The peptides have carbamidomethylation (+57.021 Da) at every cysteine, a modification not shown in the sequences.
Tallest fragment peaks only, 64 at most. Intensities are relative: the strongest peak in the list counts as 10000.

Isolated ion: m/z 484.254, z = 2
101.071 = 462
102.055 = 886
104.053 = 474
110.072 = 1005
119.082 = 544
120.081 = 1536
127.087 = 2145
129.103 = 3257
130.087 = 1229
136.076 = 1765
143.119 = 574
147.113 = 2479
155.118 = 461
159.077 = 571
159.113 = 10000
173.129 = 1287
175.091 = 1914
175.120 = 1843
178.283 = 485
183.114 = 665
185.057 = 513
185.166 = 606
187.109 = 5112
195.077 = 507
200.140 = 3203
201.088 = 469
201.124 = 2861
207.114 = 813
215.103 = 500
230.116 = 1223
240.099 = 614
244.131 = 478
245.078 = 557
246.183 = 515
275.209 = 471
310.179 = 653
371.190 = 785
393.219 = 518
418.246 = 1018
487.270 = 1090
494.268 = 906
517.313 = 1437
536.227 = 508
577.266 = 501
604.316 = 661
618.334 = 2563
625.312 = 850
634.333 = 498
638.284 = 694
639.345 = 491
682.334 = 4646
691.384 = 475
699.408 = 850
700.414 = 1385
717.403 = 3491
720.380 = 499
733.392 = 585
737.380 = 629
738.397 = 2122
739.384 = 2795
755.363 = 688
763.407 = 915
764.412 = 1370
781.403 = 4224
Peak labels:
| m/z | ion |
|---|---|
| 147.113 | y1 |
| 246.183 | y2 |
| 393.219 | y3 |
| 494.268 | y4 |
| 625.312 | y5 |
| 682.334 | y6 |
| 781.403 | y7 |
| 187.109 | b2 |
| 129.103 | y1-H2O |
| 130.087 | y1-NH3 |
| 618.334 | y6-CH4SO |
| 717.403 | y7-CH4SO |
| 159.113 | a2 |
| 104.053 | Imm-M |
Best candidate: SVVGMTM(ox)VK
Posterior probability: 0.99
Calculated mass: 966.4878 Da; Stretches of unproven order: S1-V2

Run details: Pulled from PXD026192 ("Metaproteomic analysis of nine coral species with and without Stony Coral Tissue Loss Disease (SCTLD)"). Metaproteomic survey of the coral holobiont in nine reef-building coral species sampled as apparently healthy colonies or colonies with Stony Coral Tissue Loss Disease (SCTLD), to find molecular traits of disease progression shared across species. The runs here cover six species. Sample details: organism: Diploria labyrinthiformis; material: coral nubbin (tissue with skeleton). The digesting enzyme was trypsin. The measurements were made on Orbitrap Fusion Lumos.